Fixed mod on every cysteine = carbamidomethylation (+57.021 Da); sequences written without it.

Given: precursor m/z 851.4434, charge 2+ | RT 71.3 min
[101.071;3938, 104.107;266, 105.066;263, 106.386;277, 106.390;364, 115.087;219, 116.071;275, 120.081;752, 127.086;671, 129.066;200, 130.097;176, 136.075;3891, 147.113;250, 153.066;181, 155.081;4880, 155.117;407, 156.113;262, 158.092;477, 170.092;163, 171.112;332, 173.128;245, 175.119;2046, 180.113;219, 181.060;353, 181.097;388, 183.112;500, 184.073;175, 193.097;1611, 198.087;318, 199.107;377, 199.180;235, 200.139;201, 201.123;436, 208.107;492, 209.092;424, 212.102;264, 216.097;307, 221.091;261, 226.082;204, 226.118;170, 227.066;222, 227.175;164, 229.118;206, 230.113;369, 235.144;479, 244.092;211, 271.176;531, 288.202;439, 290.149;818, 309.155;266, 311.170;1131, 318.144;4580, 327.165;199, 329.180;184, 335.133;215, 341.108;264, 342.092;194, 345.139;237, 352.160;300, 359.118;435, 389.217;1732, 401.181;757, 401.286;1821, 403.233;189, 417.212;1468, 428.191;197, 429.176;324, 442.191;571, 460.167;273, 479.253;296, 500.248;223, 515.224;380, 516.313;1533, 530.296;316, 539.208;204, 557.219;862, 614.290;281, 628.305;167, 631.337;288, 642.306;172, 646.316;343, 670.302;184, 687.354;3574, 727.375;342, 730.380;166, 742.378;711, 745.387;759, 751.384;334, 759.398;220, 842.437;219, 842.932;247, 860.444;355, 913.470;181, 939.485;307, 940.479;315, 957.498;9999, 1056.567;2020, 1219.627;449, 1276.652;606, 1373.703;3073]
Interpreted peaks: 101.071 (immonium Q); 127.086 (int. PG-CO); 136.075 (immonium Y); 155.081 (int. PG); 158.092 (y1-NH3); 171.112 (int. PT-CO); 173.128 (a2); 175.119 (y1); 181.097 (int. PT-H2O); 183.112 (b2-H2O); 193.097 (int. GY-CO); 198.087 (int. SQ-H2O); 199.107 (int. PT); 199.180 (int. IL-CO); 201.123 (b2); 212.102 (int. TQ-H2O); 216.097 (int. SQ); 221.091 (int. GY); 226.118 (int. QP); 227.175 (int. IL); 229.118 (int. DI); 230.113 (int. TQ); 244.092 (int. QD); 271.176 (y2-NH3); 288.202 (y2); 309.155 (int. PTQ-H2O); 311.170 (b3-H2O); 318.144 (int. PGY); 327.165 (int. PTQ); 329.180 (b3); 345.139 (int. TQD); 359.118 (int. QDD); 401.286 (y3); 417.212 (int. PGYV); 442.191 (int. PTQD); 460.167 (int. TQDD); 479.253 (y8(2+)); 516.313 (y4); 557.219 (int. PTQDD); 628.305 (b6-H2O); 631.337 (y5); 646.316 (b6); 670.302 (int. PTQDDI); 687.354 (y12(2+)); 727.375 (b7-H2O); 742.378 (y6-NH3); 745.387 (b7); 751.384 (y13(2+)); 759.398 (y6); 842.437 (b8); 842.932 (precursor-NH3(2+)); 860.444 (y7); 939.485 (y8-H2O); 940.479 (y8-NH3); 957.498 (y8); 1056.567 (y9); 1219.627 (y10); 1276.652 (y11); 1373.703 (y12)
Proposed sequence: ISQPGYVPTQDDILR
How sure: near certain
PTMs: none; Formula: C75H120N20O25; Precursor error: -0.6 ppm; Intensity explained: 82%; Bonds covered: 13 of 14; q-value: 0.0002; Order not shown by the fragments: I1-S2

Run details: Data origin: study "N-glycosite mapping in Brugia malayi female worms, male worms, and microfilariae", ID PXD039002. The specimen is from Brugia malayi. Sample details: material: microfilariae; time: microfilariae; treatment: PNGase F deglycosylation in 18O water; extract: total tryptic peptides (no enrichment). Digestion protease: trypsin. Mass spectrometer: Q Exactive. Fragmentation method: HCD.